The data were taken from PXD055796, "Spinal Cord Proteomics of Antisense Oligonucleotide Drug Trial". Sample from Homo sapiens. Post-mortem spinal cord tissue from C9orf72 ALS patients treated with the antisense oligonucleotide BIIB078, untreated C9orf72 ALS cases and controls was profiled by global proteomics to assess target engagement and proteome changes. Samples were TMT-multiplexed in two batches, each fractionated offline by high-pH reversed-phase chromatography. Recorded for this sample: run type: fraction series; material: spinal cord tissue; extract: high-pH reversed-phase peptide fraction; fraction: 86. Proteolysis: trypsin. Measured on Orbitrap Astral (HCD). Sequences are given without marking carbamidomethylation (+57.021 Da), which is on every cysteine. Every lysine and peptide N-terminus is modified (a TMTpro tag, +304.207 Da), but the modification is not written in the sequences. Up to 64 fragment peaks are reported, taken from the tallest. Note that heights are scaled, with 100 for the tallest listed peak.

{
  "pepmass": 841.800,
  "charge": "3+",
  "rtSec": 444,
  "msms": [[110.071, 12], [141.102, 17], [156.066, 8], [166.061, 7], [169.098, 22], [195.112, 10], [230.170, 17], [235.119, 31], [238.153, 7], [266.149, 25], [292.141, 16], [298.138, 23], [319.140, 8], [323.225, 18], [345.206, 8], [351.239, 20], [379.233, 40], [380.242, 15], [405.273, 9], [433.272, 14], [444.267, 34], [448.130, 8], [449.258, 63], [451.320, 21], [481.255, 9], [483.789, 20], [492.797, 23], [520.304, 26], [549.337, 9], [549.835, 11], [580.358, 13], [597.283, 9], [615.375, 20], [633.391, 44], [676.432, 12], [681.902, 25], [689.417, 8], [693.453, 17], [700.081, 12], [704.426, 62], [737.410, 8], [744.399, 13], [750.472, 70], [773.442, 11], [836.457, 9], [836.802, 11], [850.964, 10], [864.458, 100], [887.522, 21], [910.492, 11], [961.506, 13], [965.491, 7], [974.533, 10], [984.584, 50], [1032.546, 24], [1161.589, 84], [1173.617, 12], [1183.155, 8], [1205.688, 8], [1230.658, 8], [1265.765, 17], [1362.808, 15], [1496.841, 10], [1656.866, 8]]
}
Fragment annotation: y1 at 451.32; y2 at 580.36; y3 at 693.45; y4 at 750.47; y5 at 887.52; y5 2+ at 444.27; y6 at 984.58; y6 2+ at 492.80; y7 2+ at 549.34; y9 at 1265.77; y10 at 1362.81; y10 2+ at 681.90; y14 2+ at 910.49; b1 at 433.27; b2 at 520.30; b3 at 633.39; b4 at 704.43; b5 at 864.46; b6 at 961.51; b7 at 1032.55; b8 at 1161.59; y3-NH3 at 676.43; y6-H2O 2+ at 483.79; y11-H2O 2+ at 737.41; y12-NH3 2+ at 773.44; b3-H2O at 615.38; a1 at 405.27; a5 at 836.46; int PA-CO at 141.10; int PA at 169.10; int PP at 195.11; int PH at 235.12; int PPA at 266.15; int PHG at 292.14; int PAE at 298.14; int PPAL at 379.23; Imm-H at 110.07; y7 2+ isotope at 549.84
Interpretation: QSLACPAEPPALPHGLEK - 0.99
PTMs: only the fixed ones
Molecular formula: C100[13C]14H185N25[15N]4O32S
Theoretical neutral mass: 2522.3812 Da
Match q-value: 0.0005
Source protein: Protein Shroom2 (SHROOM2, Q13796)
Protein positions: 1227-1244
Organism: Homo sapiens
Measured neutral mass: 2522.378 Da
Order not shown by the fragments: P10-A11